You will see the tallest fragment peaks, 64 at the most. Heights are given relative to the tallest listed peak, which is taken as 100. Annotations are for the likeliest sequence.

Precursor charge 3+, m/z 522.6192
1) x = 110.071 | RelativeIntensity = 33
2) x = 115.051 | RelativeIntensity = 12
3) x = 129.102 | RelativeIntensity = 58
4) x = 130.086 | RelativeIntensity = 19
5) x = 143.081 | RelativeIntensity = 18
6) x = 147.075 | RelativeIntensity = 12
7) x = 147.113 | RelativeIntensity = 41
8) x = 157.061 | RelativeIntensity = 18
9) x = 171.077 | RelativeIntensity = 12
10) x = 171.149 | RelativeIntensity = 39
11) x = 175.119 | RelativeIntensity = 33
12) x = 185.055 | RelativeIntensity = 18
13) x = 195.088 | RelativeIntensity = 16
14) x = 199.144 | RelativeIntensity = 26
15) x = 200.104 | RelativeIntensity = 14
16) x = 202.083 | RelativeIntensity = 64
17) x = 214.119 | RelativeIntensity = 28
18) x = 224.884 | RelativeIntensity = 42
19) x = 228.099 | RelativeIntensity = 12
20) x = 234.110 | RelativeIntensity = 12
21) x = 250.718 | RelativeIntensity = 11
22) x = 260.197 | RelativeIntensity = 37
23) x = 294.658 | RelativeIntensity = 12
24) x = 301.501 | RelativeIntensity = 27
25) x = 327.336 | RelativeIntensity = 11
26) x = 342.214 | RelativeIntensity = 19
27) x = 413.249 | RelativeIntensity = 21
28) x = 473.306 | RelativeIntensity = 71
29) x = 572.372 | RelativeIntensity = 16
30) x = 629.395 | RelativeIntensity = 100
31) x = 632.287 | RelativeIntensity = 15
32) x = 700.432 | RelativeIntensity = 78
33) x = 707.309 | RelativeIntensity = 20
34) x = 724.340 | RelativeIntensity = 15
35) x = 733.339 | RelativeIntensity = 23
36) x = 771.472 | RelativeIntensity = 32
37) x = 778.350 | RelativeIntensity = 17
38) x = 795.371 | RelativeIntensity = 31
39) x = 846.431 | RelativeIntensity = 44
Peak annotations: 147.113 [y1], 260.197 [y2], 473.306 [y5], 572.372 [y6], 629.395 [y7], 700.432 [y8], 771.472 [y9], 202.083 [b2], 724.340 [b7], 795.371 [b8], 129.102 [y1-H2O], 130.086 [y1-NH3], 413.249 [y10-NH3(2+)], 185.055 [b2-NH3], 707.309 [b7-NH3], 778.350 [b8-NH3], 115.051 [internal GG], 143.081 [internal AA], 195.088 [internal GH], 200.104 [internal QA], 214.119 [internal AAA], 110.071 [imm H]
Leading candidate: SNIGHSQAAAGVGGVIK
Confidence in the match: probable
Could also be: SNLGHSQAAAGVGGVIK - unlikely
The I/L forms fit the peaks equally well.
Modifications: none
Elemental formula: C66H112N22O22
Error: +2.3 ppm
Cleavages seen: 9 of 16
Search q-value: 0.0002
Residues the ladder does not order: S1-N2, I3-Q7, G13-V15

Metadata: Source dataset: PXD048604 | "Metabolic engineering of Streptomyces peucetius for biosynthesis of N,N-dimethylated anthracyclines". Sample: Streptomyces peucetius subsp. caesius. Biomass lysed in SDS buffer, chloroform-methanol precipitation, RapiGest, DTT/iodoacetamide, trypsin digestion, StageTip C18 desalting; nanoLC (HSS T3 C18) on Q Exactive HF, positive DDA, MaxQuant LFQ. Protease for the digest: trypsin. Mass spectrometer: Q Exactive HF. Fragmentation method: HCD.